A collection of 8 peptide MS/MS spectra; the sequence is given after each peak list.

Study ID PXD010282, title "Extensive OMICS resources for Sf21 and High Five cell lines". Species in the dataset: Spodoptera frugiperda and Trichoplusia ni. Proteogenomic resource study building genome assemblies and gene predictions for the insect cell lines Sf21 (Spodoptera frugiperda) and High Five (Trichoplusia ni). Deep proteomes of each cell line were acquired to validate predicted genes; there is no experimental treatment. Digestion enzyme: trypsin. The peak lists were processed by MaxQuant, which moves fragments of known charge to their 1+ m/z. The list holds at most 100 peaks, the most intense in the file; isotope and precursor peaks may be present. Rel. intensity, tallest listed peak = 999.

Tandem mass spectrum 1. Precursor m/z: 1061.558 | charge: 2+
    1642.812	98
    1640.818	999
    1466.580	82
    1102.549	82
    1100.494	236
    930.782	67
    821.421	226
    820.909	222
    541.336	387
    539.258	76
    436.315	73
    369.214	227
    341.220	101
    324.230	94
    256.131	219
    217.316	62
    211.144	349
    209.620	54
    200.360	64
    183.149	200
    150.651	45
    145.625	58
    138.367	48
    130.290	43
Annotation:
183.15 → int. PI-28
211.14 → int. PI
256.13 → b3
324.23 → int. PII
341.22 → a4
369.21 → b4
541.34 → y5
820.91 → y15^2
1102.55 → y10
1640.82 → y15
Hits:
- SAPIIPPMVNPFDAMPPSLK, good, 90%
Monoisotopic mass: 2121.1003 Da

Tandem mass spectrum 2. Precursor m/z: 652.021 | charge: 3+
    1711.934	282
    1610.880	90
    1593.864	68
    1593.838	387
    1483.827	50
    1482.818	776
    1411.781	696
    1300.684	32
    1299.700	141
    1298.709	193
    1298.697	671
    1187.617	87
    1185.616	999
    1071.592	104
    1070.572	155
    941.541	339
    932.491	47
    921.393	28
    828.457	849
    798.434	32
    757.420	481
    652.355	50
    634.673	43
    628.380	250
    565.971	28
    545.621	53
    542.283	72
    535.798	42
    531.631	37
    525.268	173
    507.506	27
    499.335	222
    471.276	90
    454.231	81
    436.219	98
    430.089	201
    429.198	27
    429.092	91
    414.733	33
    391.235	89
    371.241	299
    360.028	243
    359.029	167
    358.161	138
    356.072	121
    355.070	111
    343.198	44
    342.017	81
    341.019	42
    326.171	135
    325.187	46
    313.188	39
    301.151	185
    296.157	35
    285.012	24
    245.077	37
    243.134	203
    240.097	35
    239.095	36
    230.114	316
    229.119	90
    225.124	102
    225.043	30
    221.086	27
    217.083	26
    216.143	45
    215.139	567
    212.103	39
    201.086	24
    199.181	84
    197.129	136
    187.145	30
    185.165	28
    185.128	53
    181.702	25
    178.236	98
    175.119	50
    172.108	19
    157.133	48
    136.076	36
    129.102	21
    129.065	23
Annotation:
157.13 → int. AL-28
175.12 → y1
185.13 → int. AL
197.13 → int. PV
201.09 → int. AE
212.10 → int. TQ-18
215.14 → a2
216.14 → a2 iso1
217.08 → int. DE-28
225.12 → b2-18
229.12 → int. LD
230.11 → int. TQ
243.13 → b2
245.08 → int. DE
301.15 → int. TQA
313.19 → int. QAL
325.19 → int. LTQ-18
326.17 → b3-18
343.20 → int. LTQ
358.16 → int. LDE
371.24 → y3
414.73 → y7^2
429.20 → int. DELA
454.23 → b4-18
471.28 → y8^2
499.34 → y4
525.27 → b5-18
535.80 → y9^2
628.38 → y5
757.42 → y6
828.46 → y7
941.54 → y8
1185.62 → y10
1298.70 → y11
1299.70 → y11 iso1
1411.78 → y12
1482.82 → y13
1483.83 → y13 iso1
1593.84 → y14-17
1610.88 → y14
1711.93 → y15
Hits:
- ELTQALLDELAEEKPVR, firm, 99%
Monoisotopic mass: 1953.0419 Da

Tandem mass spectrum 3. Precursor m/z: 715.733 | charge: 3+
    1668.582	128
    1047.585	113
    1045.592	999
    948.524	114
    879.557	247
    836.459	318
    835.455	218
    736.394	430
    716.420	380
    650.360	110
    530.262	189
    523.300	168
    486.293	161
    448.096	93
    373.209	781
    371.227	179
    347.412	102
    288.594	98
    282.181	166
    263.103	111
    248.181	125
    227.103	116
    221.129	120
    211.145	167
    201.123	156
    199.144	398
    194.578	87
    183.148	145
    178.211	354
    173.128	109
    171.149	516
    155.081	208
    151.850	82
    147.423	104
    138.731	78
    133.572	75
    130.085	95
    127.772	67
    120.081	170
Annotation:
120.08 → imm. F
130.09 → y1-17
155.08 → int. PG
171.15 → a2
173.13 → int. VT-28
183.15 → int. PL-28
199.14 → b2
201.12 → int. VT
211.15 → int. PL
227.10 → int. PE
263.10 → int. FD
282.18 → b3-18
371.23 → int. VTVA
373.21 → y3
486.29 → y4
523.30 → y9^2
530.26 → int. PGIFD
736.39 → y6
835.46 → y7
1045.59 → y9
Hits:
- VVTVAPGIFDTPLVSYLPEK, good, 90%
Monoisotopic mass: 2144.1769 Da

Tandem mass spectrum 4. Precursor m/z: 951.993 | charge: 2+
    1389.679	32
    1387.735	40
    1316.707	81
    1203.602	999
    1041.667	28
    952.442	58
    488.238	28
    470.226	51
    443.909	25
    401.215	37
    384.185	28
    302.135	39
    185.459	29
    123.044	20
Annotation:
302.14 → int. TEA
384.19 → y3-17
401.22 → y3
1203.60 → y10
1316.71 → y11
1387.74 → y12
Hits:
- VSVTEALPTIFTNEPER, good, 90%
Monoisotopic mass: 1901.9735 Da

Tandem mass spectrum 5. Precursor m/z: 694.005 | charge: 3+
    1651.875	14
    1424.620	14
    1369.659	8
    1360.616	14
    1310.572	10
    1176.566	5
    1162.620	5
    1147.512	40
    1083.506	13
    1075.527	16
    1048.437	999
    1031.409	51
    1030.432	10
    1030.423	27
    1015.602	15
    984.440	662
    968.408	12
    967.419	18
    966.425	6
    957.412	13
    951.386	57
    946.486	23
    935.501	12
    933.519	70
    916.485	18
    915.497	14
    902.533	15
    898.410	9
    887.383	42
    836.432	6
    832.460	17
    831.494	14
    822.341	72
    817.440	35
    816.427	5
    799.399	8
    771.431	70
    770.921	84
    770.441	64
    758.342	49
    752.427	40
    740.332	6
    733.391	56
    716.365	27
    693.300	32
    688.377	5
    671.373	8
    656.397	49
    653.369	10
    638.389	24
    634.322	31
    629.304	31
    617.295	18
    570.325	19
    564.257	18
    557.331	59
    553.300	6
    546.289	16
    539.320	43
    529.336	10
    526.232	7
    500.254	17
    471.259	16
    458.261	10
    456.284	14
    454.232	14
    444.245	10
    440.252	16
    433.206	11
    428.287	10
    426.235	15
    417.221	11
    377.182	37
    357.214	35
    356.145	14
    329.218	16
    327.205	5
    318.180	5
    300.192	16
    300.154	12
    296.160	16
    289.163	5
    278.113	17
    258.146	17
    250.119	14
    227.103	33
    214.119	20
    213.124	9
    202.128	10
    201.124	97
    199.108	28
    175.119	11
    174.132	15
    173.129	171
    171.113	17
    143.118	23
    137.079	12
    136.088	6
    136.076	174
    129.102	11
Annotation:
136.08 → imm. Y
137.08 → imm. Y iso1
143.12 → int. GL-28
171.11 → int. GL
173.13 → a2
174.13 → a2 iso1
175.12 → y1
199.11 → int. PE-28
201.12 → b2
202.13 → b2 iso1
214.12 → int. VN
227.10 → int. PE
250.12 → int. NY-28
258.15 → int. SGL
278.11 → int. NY
289.16 → y2
300.19 → b3
327.21 → int. LVN
356.15 → int. PEE
357.21 → int. VSGL
377.18 → int. VNY
417.22 → y3
426.24 → b5-18
444.25 → b5
500.25 → y4-64
529.34 → a6
539.32 → b6-18
557.33 → b6
564.26 → y4
629.30 → y5-64
638.39 → b7-18
656.40 → b7
752.43 → b8-18
758.34 → y6-64
770.44 → b8
822.34 → y6
887.38 → y7-64
915.50 → b9-18
916.49 → b9-17
951.39 → y7
984.44 → y8-64
1030.42 → y8-18
1031.41 → y8-17
1048.44 → y8
1083.51 → y9-64
1147.51 → y9
1310.57 → y10
1360.62 → y11-64
1424.62 → y11
Hits:
- TVVSGLVNYVPEEEM(+15.99)QNR, firm, 99%
Monoisotopic mass: 2078.9943 Da

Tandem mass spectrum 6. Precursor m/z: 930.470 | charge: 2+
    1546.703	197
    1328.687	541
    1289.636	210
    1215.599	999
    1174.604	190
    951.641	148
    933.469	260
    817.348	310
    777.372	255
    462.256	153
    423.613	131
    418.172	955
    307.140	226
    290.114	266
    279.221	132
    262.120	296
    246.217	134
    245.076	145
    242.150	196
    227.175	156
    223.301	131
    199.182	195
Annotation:
199.18 → a2
227.18 → b2
242.15 → int. GAL
462.26 → y4
777.37 → y6
933.47 → y8
1174.60 → y11
1289.64 → y12
Hits:
- LISAGEDGALGVWEMGVR, good, 90%
Monoisotopic mass: 1858.9247 Da

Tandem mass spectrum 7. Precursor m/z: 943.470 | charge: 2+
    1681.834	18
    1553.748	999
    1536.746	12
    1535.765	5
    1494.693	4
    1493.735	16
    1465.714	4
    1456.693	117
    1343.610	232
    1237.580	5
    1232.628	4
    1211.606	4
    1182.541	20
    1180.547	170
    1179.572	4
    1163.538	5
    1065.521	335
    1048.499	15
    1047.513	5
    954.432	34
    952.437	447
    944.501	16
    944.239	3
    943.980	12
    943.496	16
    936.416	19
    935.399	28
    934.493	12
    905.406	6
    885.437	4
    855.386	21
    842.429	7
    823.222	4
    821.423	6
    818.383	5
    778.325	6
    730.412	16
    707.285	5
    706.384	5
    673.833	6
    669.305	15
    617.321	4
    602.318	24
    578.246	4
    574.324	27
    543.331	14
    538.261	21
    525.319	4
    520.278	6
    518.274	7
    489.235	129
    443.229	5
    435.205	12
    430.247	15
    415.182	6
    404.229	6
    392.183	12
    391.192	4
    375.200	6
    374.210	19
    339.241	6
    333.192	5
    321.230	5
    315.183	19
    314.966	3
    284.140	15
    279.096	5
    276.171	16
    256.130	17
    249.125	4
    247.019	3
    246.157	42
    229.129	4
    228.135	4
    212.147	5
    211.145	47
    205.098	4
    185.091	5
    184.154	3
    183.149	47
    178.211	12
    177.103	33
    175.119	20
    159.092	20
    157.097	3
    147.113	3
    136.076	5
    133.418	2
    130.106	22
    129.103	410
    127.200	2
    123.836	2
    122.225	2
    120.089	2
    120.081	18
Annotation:
120.08 → imm. F
136.08 → imm. Y
159.09 → imm. W
175.12 → y1
177.10 → a2
183.15 → int. PL-28
184.15 → int. PL-28 iso1
205.10 → b2
211.15 → int. PL
212.15 → int. PL iso1
229.13 → y2-17
246.16 → y2
276.17 → int. FK
279.10 → int. YD
284.14 → int. PW
315.18 → b3-18
333.19 → b3
339.24 → int. KPL
374.21 → int. PLY
375.20 → y3
392.18 → int. LYD
415.18 → int. PWM
430.25 → b4
489.24 → int. PLYD
525.32 → b5-18
538.26 → y4
543.33 → b5
578.25 → int. PWMY
602.32 → int. PLYDI
669.31 → y5
707.29 → int. PWMYE
778.33 → int. PWMYEA
821.42 → b7
855.39 → y6
952.44 → y7
1047.51 → y8-18
1048.50 → y8-17
1065.52 → y8
1180.55 → y9
1343.61 → y10
1456.69 → y11
1493.74 → b12-18
1553.75 → y12
1681.83 → y13
Hits:
- GFKPLYDIPWMYEAR, firm, 99%
Monoisotopic mass: 1884.9233 Da

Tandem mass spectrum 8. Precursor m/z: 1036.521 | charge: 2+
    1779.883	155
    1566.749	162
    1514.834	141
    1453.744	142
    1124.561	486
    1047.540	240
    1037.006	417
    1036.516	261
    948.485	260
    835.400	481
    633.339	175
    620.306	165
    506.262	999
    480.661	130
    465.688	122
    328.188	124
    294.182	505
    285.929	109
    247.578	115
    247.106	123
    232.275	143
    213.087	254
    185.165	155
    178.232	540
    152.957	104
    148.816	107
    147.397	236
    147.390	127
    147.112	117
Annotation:
147.11 → y1
185.17 → a2
213.09 → int. PD
294.18 → y2
328.19 → b3
506.26 → y4
620.31 → y5
633.34 → int. PDAHLV
835.40 → b8
948.49 → b9
1036.52 → precursor^2
1047.54 → b10
1124.56 → y9
1566.75 → b14
Hits:
- VLDSPDAHLVYELNPDFK, good, 90%
Monoisotopic mass: 2071.0262 Da